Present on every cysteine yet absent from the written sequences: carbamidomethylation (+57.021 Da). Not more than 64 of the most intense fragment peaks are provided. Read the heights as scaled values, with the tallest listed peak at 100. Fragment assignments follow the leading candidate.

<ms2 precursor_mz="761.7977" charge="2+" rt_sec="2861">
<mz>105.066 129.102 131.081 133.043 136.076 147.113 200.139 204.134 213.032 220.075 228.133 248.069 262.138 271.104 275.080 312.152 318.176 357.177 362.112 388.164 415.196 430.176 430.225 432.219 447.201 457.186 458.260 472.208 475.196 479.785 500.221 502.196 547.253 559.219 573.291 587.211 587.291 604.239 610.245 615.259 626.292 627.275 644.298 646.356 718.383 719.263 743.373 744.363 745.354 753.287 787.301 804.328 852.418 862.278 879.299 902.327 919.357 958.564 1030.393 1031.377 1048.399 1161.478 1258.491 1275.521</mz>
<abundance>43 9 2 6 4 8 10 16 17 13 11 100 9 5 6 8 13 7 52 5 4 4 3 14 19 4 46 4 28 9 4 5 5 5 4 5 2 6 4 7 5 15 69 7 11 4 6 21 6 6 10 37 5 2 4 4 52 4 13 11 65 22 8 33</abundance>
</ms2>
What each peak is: y1-H2O = 129.102, Imm-C(cam) = 133.043, y1 = 147.113, internal NL-CO = 200.139, y2 = 204.134, a2 = 220.075, internal NL = 228.133, b2 = 248.069, internal CN = 275.080, y3 = 318.176, internal NLE = 357.177, b3 = 362.112, internal CNL = 388.164, y4-NH3 = 415.196, y4 = 432.219, a4 = 447.201, b4-H2O = 457.186, b4 = 475.196, b5-NH3 = 587.211, b5 = 604.239, y6-H2O = 626.292, y6-NH3 = 627.275, y6 = 644.298, b6 = 719.263, p-NH3 2+ = 753.287, y7-NH3 = 787.301, y7 = 804.328, b7 = 879.299, y8-NH3 = 902.327, y8 = 919.357, y9-H2O = 1030.393, y9-NH3 = 1031.377, y9 = 1048.399, y10 = 1161.478, y11-NH3 = 1258.491, y11 = 1275.521
Suggested sequence: SCNLEDCPDNNGK, confident, 99%
PTMs: only the fixed ones | Calculated mass: 1521.5824 Da | Intensity explained: 73% | Bonds covered: 10 of 12 | Protein: A disintegrin and metalloproteinase with thrombospondin motifs 1 (ADAMTS1, Q9UHI8) | Location: 607-619 | Species: Homo sapiens

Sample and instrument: The sample under study is from Homo sapiens. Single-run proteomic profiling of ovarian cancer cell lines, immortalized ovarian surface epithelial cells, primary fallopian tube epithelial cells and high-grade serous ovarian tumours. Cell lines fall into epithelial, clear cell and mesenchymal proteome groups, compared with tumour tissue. Recorded for this sample: material: primary fallopian tube epithelial cells. The digest was prepared with trypsin. Frag. method: HCD.